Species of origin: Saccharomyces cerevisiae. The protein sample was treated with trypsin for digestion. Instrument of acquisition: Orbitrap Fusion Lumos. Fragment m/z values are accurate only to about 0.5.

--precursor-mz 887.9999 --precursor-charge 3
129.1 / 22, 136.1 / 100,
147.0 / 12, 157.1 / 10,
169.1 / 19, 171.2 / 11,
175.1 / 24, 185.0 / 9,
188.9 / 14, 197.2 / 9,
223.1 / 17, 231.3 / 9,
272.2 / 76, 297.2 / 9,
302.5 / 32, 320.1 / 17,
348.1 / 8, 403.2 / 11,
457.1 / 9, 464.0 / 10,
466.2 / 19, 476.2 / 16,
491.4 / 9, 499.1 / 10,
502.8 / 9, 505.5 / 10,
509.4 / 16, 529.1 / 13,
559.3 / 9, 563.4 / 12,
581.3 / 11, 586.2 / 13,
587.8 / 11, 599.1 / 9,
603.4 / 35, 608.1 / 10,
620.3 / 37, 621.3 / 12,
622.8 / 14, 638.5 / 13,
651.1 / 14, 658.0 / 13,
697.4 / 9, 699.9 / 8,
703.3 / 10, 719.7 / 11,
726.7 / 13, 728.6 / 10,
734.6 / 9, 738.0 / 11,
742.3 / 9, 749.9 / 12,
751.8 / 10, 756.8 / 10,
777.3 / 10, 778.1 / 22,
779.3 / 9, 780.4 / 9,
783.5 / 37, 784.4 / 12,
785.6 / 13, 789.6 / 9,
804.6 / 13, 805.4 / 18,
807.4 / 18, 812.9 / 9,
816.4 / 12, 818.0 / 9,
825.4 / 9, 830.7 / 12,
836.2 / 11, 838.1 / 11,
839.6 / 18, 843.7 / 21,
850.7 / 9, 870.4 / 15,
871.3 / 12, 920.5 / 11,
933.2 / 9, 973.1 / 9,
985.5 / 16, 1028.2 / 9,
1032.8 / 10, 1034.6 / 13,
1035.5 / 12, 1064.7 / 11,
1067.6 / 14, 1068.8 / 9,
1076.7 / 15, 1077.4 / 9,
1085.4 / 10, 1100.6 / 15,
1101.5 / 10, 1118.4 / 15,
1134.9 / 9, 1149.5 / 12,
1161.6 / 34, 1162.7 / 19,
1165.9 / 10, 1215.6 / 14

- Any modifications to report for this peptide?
  Yes, the following: phosphorylation on S2 and carbamidomethylation on C5.

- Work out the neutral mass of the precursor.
  From (m/z − 1.00728) × 3 we get 2660.978 Da.

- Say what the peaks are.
  175.1 -> y1, 466.2 -> y3, 603.4 -> y4, 302.5 -> y4 2+, 1034.6 -> y8, 1149.5 -> y9, 697.4 -> y11 2+, 1085.4 -> y17 2+, 1134.9 -> y18 2+, 297.2 -> b2, 973.1 -> b16 2+, 783.5 -> y19-H2O 3+, 586.2 -> b10-H3PO4 2+ or y4-NH3, 805.4 -> y6 or y13 2+, 920.5 -> y7 or b15-H2O 2+, 136.1 -> Y immonium

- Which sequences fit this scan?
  {"ES(+79.97)PVC(+57.02)ERDESDEDNDSDHYQR": "probable", "ESPVC(+57.02)ERDES(+79.97)DEDNDSDHYQR": "outside chance"}
The doubt is over which residue is modified.